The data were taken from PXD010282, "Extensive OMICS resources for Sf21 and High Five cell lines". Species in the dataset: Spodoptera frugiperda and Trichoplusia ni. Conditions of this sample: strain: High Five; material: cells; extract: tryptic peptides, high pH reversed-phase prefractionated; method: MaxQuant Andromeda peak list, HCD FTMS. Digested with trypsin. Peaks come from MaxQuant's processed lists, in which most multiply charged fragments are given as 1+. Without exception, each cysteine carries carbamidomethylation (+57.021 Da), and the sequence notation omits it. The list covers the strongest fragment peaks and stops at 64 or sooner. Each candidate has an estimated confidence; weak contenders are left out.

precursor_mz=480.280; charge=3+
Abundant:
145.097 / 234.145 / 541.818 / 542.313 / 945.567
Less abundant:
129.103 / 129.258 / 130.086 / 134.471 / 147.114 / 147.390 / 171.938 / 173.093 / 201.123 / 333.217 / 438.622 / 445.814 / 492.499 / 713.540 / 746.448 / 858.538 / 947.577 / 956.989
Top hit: ATAIHSLADLLVSK
Match probability: 0.99
Mods: none | Monoisotopic mass: 1437.8191 Da | Intensity explained: 59% | Bond coverage: 7 of 13 | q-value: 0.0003 | Protein: Delta-1-pyrroline-5-carboxylate synthase-like (LOC113505779, A0A7E5WU82) | Taxon: Trichoplusia ni | Observed mass: 1437.818 Da
Peak assignments:
147.114,y(1)
234.145,y(2)
333.217,y(3)
858.538,y(8)
945.567,y(9)
541.818,y(10)^2
173.093,b(2)
129.103,y(1)-18
130.086,y(1)-17
145.097,a(2)
201.123,internal-SL